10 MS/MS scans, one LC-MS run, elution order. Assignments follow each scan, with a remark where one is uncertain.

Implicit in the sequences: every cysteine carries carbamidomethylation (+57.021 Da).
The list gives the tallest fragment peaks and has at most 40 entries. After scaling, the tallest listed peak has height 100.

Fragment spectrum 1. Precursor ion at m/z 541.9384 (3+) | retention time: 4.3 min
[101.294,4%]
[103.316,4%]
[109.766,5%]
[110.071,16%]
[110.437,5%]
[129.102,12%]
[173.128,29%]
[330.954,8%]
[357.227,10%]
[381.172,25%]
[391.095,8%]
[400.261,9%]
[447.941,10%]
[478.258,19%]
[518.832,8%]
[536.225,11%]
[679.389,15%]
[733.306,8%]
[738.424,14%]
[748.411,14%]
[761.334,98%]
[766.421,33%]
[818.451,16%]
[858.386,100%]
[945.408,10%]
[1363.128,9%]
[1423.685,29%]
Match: SIRPPQSPPQNCSR
Assignment confidence: 0.90
Mods: only the fixed ones
Mass error: -0.8 ppm
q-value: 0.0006
Neutral mass: 1622.793 Da
Order taken from the database: S1-I2, P4-Q6, P9-Q10, N11-R14
Peak assignments:
858.386 → y7
761.334 → y6
766.421 → b7
1423.685 → y12
173.128 → a2
381.172 → y6(2+)
679.389 → b6
738.424 → a7
748.411 → b7-H2O
536.225 → y4
357.227 → b3

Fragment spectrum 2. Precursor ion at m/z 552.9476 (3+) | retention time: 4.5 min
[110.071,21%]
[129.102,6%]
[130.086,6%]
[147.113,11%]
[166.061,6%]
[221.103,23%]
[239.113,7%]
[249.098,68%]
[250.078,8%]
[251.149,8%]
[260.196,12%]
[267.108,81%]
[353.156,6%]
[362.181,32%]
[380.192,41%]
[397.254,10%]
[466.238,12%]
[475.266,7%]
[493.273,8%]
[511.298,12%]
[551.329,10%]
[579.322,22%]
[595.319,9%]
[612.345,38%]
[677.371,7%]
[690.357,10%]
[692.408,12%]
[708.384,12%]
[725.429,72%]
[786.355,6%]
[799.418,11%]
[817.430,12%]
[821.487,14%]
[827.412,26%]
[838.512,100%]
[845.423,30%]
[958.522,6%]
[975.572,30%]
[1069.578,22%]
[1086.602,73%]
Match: YPQHYPPPPAPQHK
Assignment confidence: 0.60
Not ruled out: anything else, 0.40
Neutral mass: 1655.821 Da
Peak assignments:
110.071 → imm. H
466.238 → y12(3+)
147.113 → y1
690.357 → y12-NH3(2+)
677.371 → y6
130.086 → y1-NH3
129.102 → y1-H2O
786.355 → b6
Probable second peptide in the scan: EHLLTNHLK (2+, m/z 552.81): y2 260.196, b2 267.108, b3 380.192, y3 397.254, b4 493.273, y4 511.298, y5 612.345, y6 725.429, y7 838.512, b7 845.423, y8 975.572

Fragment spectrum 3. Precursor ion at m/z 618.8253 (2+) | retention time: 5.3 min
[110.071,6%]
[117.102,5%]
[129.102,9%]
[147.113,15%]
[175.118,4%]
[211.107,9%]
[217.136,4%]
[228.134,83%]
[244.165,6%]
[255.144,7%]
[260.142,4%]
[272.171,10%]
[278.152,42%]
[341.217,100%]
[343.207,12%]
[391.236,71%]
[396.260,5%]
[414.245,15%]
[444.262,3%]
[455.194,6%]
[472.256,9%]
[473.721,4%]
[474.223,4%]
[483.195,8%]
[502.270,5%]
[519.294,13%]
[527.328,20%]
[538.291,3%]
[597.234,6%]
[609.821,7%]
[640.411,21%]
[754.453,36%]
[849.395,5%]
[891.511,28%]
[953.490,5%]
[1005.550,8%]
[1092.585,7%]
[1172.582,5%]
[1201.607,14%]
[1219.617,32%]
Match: GSSNHNLLAAPR
Assignment confidence: 0.99
Mods: none
Mass error: -0.8 ppm
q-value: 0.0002
Neutral mass: 1235.636 Da
Order taken from the database: G1-S2
Peak assignments:
341.217 → internal NLL
754.453 → y7
891.511 → y8
640.411 → y6
527.328 → y5
414.245 → y4
343.207 → y3
272.171 → y2
1005.550 → y9
483.195 → b5
1092.585 → y10
609.821 → parent-H2O(2+)
255.144 → y2-NH3
455.194 → a5
597.234 → b6
110.071 → imm. H
175.118 → y1

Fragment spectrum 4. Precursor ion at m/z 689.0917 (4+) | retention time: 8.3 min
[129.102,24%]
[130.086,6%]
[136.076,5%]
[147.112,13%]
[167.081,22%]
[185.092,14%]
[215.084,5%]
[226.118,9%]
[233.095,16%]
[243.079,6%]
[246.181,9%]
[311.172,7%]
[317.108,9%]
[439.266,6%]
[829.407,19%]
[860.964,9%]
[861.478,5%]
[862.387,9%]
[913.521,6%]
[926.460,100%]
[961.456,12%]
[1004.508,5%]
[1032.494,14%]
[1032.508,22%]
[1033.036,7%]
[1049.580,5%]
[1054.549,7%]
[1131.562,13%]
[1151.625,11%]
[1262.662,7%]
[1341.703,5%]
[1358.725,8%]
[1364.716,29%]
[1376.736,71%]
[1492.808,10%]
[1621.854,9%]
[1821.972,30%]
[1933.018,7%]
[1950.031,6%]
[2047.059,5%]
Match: EMSDNLNQTVEKPNVKPPASYTYK
Assignment confidence: 0.90
Mods: none
Mass error: -0.0 ppm
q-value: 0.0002
Neutral mass: 2752.338 Da
Order taken from the database: E1-N7, P13-V15, P18-Y23
Peak assignments:
926.460 → y8
1821.972 → y16
1364.716 → y12
129.102 → y1-H2O
829.407 → y7
233.095 → a2
147.112 → y1
1492.808 → y13
317.108 → internal SDN
1621.854 → y14
860.964 → y15(2+)
1054.549 → y9
1933.018 → y17-NH3
311.172 → internal PNV
439.266 → internal KPNV
1950.031 → y17
130.086 → y1-NH3
243.079 → b2-H2O
136.076 → imm. Y
2047.059 → y18-NH3

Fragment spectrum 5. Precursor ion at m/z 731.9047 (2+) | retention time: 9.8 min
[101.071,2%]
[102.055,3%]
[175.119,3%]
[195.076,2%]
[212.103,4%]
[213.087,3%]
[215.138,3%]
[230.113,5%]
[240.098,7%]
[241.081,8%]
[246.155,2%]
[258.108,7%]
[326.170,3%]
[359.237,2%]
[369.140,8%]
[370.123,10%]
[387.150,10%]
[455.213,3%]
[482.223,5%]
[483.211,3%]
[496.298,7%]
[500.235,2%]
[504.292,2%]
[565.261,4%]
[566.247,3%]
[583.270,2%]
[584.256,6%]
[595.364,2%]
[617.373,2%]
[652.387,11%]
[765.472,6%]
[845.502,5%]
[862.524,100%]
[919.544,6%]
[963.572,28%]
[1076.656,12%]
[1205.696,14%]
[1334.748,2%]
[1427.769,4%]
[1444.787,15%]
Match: QEELTPLGVHLAR
Assignment confidence: 0.99
Mods: none
Mass error: +0.6 ppm
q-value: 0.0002
Neutral mass: 1461.795 Da
Order taken from the database: none
Peak assignments:
862.524 → y8
963.572 → y9
1205.696 → y11
1076.656 → y10
652.387 → y6
387.150 → b3
370.123 → b3-NH3
241.081 → b2-NH3
369.140 → b3-H2O
496.298 → y4
240.098 → b2-H2O
258.108 → b2
584.256 → b5-NH3
765.472 → y7
230.113 → a2
482.223 → b4-H2O
845.502 → y8-NH3
175.119 → y1
215.138 → internal LT
102.055 → imm. E
483.211 → b4-NH3
246.155 → y2
359.237 → y3
504.292 → internal PLGVH
101.071 → a1
500.235 → b4
1334.748 → y12
617.373 → internal PLGVHL
583.270 → b5-H2O
595.364 → y5

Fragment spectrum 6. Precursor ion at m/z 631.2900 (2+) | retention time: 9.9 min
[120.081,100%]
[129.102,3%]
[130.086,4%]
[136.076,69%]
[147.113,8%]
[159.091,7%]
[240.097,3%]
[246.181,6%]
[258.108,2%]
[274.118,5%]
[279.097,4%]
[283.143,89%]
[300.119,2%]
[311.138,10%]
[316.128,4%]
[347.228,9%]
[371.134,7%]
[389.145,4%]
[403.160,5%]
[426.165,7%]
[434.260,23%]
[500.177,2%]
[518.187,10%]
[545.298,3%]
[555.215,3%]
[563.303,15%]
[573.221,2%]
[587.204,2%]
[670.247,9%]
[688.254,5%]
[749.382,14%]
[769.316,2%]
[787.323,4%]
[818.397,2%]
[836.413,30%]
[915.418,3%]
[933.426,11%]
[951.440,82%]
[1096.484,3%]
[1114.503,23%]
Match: FYDSWESTVK
Assignment confidence: 0.99
Mods: none
Mass error: -0.7 ppm
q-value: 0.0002
Neutral mass: 1260.565 Da
Order taken from the database: none
Peak assignments:
120.081 → imm. F
283.143 → a2
951.440 → y8
136.076 → imm. Y
836.413 → y7
1114.503 → y9
434.260 → y4
563.303 → y5
749.382 → y6
933.426 → y8-H2O
518.187 → internal DSWE
311.138 → b2
347.228 → y3
147.113 → y1
159.091 → imm. W
371.134 → internal DSW-H2O
426.165 → b3
246.181 → y2
403.160 → internal SWE
274.118 → internal SW
279.097 → internal YD
316.128 → internal WE
389.145 → internal DSW
130.086 → y1-NH3
129.102 → y1-H2O
1096.484 → y9-H2O
818.397 → y7-H2O

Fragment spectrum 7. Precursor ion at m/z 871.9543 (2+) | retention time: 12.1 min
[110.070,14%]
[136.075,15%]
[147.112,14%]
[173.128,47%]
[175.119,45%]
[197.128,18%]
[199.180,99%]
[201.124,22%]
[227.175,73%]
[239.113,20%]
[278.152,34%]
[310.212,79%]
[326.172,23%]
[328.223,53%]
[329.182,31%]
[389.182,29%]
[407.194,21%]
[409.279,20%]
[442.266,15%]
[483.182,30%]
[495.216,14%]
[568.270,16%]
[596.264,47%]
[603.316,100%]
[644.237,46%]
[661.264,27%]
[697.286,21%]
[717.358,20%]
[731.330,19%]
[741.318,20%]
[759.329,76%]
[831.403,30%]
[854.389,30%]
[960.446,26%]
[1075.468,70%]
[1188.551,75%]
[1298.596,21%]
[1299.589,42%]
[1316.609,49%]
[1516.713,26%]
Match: IITVQLDENNPVEMK
Assignment confidence: 0.99
Mods: none
Mass error: +1.2 ppm
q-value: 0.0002
Neutral mass: 1741.894 Da
Order taken from the database: P11-V12
Peak assignments:
603.316 → y5
199.180 → a2
310.212 → b3-H2O
1188.551 → y10
227.175 → b2
1075.468 → y9
328.223 → b3
1316.609 → y11
173.128 → internal TV-CO
1299.589 → y11-NH3
278.152 → y2
329.182 → internal TVQ
831.403 → y7
389.182 → y3-H2O
1516.713 → y13
960.446 → y8
326.172 → internal PVE
201.124 → internal TV
407.194 → y3
1298.596 → y11-H2O
717.358 → y6
409.279 → b4-H2O
197.128 → internal PV
442.266 → internal ITVQ
147.112 → y1

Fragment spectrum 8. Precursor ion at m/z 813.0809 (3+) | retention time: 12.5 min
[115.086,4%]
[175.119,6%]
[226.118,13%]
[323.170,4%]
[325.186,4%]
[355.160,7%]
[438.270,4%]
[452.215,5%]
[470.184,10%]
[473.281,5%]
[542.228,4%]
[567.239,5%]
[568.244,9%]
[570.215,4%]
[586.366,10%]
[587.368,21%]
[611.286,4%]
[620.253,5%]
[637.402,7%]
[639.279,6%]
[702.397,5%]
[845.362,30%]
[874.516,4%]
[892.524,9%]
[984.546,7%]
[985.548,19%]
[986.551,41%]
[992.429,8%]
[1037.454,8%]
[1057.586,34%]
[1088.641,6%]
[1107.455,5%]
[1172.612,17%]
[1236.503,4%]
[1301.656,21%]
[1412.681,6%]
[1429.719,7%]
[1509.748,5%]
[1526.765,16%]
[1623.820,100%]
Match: KAPLNIPGTPVLEDFPQNDDEK
Assignment confidence: 0.90
Mods: none
Mass error: +1.5 ppm
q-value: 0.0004
Neutral mass: 2436.221 Da
Order taken from the database: K1-I6, P7-T9, P10-V11, P16-Q17, N18-K22
Peak assignments:
845.362 → y7
892.524 → b9
992.429 → y8
637.402 → b6
1088.641 → b11
1107.455 → y9
620.253 → y5
874.516 → b9-H2O
1236.503 → y10

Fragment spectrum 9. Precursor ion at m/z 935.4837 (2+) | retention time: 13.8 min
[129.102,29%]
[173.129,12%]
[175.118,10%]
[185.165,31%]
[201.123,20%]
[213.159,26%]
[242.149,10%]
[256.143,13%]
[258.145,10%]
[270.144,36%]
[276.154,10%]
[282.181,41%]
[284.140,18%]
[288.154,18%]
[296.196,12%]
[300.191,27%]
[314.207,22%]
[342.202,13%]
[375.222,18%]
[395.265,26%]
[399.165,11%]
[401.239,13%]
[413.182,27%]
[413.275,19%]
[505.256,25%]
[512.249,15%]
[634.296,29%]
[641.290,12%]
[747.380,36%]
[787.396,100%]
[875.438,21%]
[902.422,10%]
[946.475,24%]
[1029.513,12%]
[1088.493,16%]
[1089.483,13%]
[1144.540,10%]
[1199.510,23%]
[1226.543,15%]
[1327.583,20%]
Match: VISLLQQGEDPWEVEK
Assignment confidence: 0.99
Mods: none
Mass error: +0.5 ppm
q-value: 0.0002
Neutral mass: 1868.953 Da
Order taken from the database: V1-I2, L5-Q7, G8-E9, P11-E13, E15-K16
Peak assignments:
787.396 → y6
282.181 → b3-H2O
185.165 → a2
129.102 → y1-H2O
300.191 → b3
413.182 → internal PWE
395.265 → b4-H2O
213.159 → b2
1199.510 → y10-NH3
314.207 → internal ISL
201.123 → internal IS
1327.583 → y11-NH3
413.275 → b4
375.222 → y3
284.140 → internal PW
1088.493 → y9
512.249 → internal PWEV
256.143 → internal PW-CO
641.290 → internal PWEVE
173.129 → internal IS-CO
296.196 → internal ISL-H2O
399.165 → internal DPW
242.149 → internal LQ
902.422 → y7
276.154 → y2
258.145 → y2-H2O

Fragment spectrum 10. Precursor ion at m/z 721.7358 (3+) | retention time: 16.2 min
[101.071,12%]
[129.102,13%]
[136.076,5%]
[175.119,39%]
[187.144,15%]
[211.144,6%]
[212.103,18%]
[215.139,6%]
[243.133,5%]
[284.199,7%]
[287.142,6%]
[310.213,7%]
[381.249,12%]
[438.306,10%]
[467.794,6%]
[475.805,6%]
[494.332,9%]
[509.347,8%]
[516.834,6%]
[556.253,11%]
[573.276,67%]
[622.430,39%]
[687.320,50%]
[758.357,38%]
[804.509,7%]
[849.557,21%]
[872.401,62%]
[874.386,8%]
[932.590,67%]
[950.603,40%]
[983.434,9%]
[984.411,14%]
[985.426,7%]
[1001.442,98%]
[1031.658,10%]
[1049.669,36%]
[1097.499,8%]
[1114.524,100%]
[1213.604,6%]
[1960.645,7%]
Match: KPLVALVQTVIENANPWDR
Assignment confidence: 0.99
Mods: none
Mass error: +0.4 ppm
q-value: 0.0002
Neutral mass: 2162.186 Da
Order taken from the database: K1-V4, V7-Q8, P16-D18
Peak assignments:
1114.524 → y9
1001.442 → y8
573.276 → y4
932.590 → b9-H2O
872.401 → y7
687.320 → y5
950.603 → b9
175.119 → y1
622.430 → b6
758.357 → y6
1049.669 → b10
849.557 → b8
212.103 → internal NP
984.411 → y8-NH3
381.249 → internal PLVA
101.071 → imm. Q
556.253 → y4-NH3
438.306 → b4
1031.658 → b10-H2O
983.434 → y8-H2O
494.332 → internal PLVAL
1097.499 → y9-NH3
509.347 → b5
310.213 → internal PLV
1213.604 → y10
287.142 → y4(2+)
211.144 → b4-NH3(2+)
475.805 → b9(2+)
215.139 → internal IE-CO
243.133 → internal IE

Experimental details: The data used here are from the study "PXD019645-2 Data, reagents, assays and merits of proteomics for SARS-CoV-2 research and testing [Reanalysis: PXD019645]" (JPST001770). Protein cleavage by trypsin. Instrument used: Orbitrap Fusion Lumos.